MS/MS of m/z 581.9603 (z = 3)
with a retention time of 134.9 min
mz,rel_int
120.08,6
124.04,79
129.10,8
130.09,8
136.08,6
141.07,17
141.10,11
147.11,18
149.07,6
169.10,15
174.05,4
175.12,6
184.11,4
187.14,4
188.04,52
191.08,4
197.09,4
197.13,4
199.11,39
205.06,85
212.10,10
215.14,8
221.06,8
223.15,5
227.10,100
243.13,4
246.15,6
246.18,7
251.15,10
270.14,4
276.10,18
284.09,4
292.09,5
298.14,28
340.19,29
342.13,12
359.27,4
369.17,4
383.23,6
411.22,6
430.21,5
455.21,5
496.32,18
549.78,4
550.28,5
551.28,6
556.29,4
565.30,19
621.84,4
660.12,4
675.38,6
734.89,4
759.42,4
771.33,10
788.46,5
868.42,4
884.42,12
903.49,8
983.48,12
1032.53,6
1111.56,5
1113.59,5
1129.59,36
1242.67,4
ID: none found
Measured neutral mass: 1742.859 Da

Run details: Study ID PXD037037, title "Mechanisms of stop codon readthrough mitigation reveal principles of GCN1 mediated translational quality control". The study's record names Caenorhabditis elegans and Homo sapiens. The proteins underwent trypsin digestion. The measurements used Q Exactive HF as the mass spectrometer and HCD for fragmentation.